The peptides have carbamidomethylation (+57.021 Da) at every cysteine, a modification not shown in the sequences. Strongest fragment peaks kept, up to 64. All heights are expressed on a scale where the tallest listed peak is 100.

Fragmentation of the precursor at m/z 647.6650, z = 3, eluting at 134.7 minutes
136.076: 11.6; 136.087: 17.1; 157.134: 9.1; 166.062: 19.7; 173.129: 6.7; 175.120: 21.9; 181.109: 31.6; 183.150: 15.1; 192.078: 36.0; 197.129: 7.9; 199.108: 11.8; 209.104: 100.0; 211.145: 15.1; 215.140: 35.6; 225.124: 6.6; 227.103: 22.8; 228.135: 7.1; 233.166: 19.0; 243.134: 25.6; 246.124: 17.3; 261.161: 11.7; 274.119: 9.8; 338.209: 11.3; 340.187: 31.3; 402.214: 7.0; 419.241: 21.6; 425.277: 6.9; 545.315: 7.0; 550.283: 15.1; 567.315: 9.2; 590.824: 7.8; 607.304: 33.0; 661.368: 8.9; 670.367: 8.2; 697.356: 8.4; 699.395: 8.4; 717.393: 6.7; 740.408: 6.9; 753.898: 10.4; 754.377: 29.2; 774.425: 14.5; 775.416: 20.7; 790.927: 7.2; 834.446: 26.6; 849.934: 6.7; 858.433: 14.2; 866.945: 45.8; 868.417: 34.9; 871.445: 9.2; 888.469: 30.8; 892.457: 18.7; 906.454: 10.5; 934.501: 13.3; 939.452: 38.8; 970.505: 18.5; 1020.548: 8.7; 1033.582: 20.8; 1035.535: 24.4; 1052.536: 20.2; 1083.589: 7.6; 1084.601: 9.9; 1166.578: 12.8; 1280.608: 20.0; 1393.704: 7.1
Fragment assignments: y1 at 175.12 | y4 at 545.32 | y6 at 774.43 | y7 at 888.47 | y8 at 1035.54 | y9 at 1166.58 | y11 at 1393.70 | y11²⁺ at 697.36 | y12²⁺ at 753.90 | y14²⁺ at 866.95 | b2 at 209.10 | b6 at 661.37 | b7 at 775.42 | b8 at 906.45 | y7-NH3 at 871.45 | y14-NH3²⁺ at 858.43 | a2 at 181.11 | internal PEL at 340.19 | internal PELLN at 567.32
Putative peptide: AHPELLNMFNQTNQKR - 99%
Chemical formula: C83H133N27O25S; Calculated mass: 1939.9687 Da; Error: +2.3 ppm; Share of listed intensity explained: 37%; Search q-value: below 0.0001; Order taken from the database: A1-H2, P3-E4, Q11-T12, N13-K15

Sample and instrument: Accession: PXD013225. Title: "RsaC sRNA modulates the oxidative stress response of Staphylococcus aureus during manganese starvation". The material is from Staphylococcus aureus. Protease for the digest: trypsin.